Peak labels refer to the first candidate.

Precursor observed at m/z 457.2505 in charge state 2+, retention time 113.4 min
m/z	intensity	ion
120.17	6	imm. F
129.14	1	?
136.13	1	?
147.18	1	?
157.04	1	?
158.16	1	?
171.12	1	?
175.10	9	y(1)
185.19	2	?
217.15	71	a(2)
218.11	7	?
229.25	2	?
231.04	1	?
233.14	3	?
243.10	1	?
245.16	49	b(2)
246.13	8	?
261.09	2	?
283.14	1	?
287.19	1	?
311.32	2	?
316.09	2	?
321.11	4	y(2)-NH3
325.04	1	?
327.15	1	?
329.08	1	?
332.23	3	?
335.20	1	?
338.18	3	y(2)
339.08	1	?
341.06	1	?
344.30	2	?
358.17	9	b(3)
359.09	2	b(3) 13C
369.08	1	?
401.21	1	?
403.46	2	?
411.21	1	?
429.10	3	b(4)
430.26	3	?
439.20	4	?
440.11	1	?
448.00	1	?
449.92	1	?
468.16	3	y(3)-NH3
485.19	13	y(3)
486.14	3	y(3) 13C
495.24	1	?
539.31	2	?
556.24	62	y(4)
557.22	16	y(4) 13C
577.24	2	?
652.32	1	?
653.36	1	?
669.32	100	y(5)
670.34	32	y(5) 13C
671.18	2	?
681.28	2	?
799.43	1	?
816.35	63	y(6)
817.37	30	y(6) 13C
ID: PFIAFYR (0.99)
Mods: none
Theoretical neutral mass: 912.4858 Da
Error: +0.7 ppm
Matched intensity: 86%
Cleavages seen: 6 of 6
Species: Mus musculus
Peptide ends: one end was not made by the enzyme
Order not shown by the fragments: none

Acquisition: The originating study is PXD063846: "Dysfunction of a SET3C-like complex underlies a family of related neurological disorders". Material from Mus musculus was analysed. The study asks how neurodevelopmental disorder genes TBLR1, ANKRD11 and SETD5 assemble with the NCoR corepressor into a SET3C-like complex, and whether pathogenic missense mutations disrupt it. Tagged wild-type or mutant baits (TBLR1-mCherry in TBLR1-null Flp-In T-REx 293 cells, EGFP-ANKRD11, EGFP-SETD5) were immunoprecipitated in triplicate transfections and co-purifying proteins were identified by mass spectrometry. Sample details: material: cells; treatment: bait: wild-type EGFP-ANKRD11. The protein sample was treated with trypsin for digestion. Method used for fragmentation: HCD. Expect fragment mass errors of up to 0.5 m/z.